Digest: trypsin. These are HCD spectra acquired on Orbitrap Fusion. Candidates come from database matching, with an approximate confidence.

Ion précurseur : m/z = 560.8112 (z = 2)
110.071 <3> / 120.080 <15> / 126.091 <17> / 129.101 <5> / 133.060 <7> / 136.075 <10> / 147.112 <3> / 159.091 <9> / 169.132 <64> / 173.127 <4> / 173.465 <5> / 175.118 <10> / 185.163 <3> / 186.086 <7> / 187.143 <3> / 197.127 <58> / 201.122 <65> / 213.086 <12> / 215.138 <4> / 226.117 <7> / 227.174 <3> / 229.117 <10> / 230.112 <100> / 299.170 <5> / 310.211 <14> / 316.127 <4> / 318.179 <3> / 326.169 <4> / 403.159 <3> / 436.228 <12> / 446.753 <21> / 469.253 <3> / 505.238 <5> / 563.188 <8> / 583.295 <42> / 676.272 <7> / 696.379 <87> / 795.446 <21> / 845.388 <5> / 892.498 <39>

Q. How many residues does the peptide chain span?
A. Peptide length = 9 residues.

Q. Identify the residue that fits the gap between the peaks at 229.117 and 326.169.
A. Gap 97.052: proline (P), residue mass 97.053.

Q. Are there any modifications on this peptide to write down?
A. No, none.

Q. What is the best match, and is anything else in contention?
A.
* DIPVIFFNR 0.99

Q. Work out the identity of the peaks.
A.
120.080,imm(F)
169.132,internal PV-CO
175.118,y1
197.127,internal PV
201.122,a2
229.117,b2
310.211,internal IPV
326.169,b3
436.228,y3
446.753,y7 2+
583.295,y4
696.379,y5
795.446,y6
892.498,y7

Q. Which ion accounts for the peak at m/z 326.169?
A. The ion observed at m/z 326.169 is b3. It represents the first 3 residues (DIP), charge 1+.